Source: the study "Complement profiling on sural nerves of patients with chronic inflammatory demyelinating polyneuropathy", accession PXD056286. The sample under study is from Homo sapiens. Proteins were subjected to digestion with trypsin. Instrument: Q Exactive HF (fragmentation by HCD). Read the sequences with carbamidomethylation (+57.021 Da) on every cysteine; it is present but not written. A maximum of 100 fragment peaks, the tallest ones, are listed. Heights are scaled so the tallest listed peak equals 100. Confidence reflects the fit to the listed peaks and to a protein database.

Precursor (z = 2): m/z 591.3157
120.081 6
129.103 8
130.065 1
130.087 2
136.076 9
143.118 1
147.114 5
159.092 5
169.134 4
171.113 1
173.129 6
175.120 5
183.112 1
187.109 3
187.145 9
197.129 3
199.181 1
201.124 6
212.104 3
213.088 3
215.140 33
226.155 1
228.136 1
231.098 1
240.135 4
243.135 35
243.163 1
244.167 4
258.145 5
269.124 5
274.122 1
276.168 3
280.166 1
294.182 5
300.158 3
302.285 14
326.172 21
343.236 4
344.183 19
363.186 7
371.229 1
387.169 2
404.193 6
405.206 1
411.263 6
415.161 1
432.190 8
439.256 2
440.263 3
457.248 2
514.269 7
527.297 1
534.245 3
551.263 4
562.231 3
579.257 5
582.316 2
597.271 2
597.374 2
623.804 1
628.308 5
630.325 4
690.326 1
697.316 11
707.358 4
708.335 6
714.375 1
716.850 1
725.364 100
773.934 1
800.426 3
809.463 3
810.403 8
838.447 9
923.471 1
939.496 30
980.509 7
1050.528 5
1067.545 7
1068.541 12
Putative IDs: {"IETIPNGYFK": "confident"}
Elemental formula: C56H84N12O16
Theoretical neutral mass: 1180.6128 Da
Mass error: +3.4 ppm
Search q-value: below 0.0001
Protein: Prolargin (PRELP, P51888)
Location: 254-263
Protein's organism: Homo sapiens
Precursor neutral mass: 1180.617 Da
Order not shown by the fragments: none
Annotated peaks: imm. F (120.081) | y1-H2O (129.103) | y1-NH3 (130.087) | imm. Y (136.076) | y1 (147.114) | int. PN (212.104) | int. ET-H2O (213.088) | a2 (215.140) | int. ET (231.098) | b2 (243.135) | int. PNG (269.124) | y2 (294.182) | b3-H2O (326.172) | b3 (344.183) | y6++ (363.186) | int. PNGY (432.190) | b4-H2O (439.256) | y3 (457.248) | y4 (514.269) | int. PNGYF (579.257) | prec-H2O++ (582.316) | y5 (628.308) | y6-NH3 (708.335) | y6 (725.364) | y7 (838.447) | y8 (939.496) | y9-H2O (1050.528) | y9 (1068.541)